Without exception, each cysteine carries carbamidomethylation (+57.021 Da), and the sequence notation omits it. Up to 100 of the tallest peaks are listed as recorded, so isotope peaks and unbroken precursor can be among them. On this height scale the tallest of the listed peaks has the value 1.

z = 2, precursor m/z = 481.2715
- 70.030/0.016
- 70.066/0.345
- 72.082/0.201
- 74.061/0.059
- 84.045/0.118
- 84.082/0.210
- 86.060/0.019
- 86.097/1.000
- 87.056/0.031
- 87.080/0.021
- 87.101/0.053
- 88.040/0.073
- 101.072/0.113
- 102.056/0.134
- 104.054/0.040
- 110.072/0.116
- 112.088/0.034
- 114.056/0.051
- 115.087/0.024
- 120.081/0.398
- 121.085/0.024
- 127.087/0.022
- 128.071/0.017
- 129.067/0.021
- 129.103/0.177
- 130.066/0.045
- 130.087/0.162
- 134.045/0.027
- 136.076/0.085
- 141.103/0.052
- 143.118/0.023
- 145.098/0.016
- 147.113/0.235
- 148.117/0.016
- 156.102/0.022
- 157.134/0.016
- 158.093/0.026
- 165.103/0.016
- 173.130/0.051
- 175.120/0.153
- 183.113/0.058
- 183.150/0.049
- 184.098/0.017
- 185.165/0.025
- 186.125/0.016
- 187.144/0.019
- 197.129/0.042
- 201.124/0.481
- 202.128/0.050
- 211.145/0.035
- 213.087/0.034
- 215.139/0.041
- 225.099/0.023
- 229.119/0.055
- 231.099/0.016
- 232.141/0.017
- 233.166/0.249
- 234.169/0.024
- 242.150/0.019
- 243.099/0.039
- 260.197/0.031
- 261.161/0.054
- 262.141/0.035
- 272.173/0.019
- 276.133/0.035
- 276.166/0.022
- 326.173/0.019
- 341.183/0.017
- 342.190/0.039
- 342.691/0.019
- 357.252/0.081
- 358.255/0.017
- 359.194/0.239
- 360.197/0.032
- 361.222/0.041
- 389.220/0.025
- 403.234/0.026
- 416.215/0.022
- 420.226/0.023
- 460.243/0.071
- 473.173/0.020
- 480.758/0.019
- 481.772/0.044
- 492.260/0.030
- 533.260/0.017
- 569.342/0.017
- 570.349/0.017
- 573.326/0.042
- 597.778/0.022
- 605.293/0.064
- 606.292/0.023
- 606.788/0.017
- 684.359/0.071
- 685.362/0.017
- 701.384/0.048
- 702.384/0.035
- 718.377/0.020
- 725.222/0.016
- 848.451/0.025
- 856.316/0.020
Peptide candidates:
1) LFQITPDK: confident, 99%
Modifications: none
Calculated mass: 960.5280 Da
Intensity explained: 61%
Bond coverage: 7 of 7
Protein match: U3 small nucleolar RNA-associated protein 4 homolog (UTP4, Q969X6)
Species: Homo sapiens
Order not fixed by the main ion series: none
What each peak is:
147.113 y1
262.141 y2
359.194 y3
460.243 y4
573.326 y5
701.384 y6
848.451 y7
261.161 b2
389.220 b3
129.103 y1-H2O
130.087 y1-NH3
341.183 y3-H2O
684.359 y6-NH3
342.190 y6-H2O²⁺
416.215 y7-NH3²⁺
233.166 a2
361.222 a3
187.144 int. IT-CO
197.129 int. IT-H2O
213.087 int. PD
215.139 int. IT
242.150 int. QI
276.133 int. FQ
70.066 Imm-P
74.061 Imm-T
84.045 Imm-Q-NH3
84.082 Imm-K-NH3
86.097 Imm-L/I
88.040 Imm-D
101.072 Imm-Q
120.081 Imm-F
87.101 Imm-L/I M+1
121.085 Imm-F M+1
148.117 y1 M+1
234.169 a2 M+1
342.691 y6-H2O²⁺ M+1
360.197 y3 M+1
685.362 y6-NH3 M+1
702.384 y6 M+1

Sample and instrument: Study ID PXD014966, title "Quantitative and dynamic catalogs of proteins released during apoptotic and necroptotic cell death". Species sampled: Homo sapiens. Conditions of this sample: time: 7 h; method: label-free. Protease for the digest: trypsin. The fragmentation method was HCD.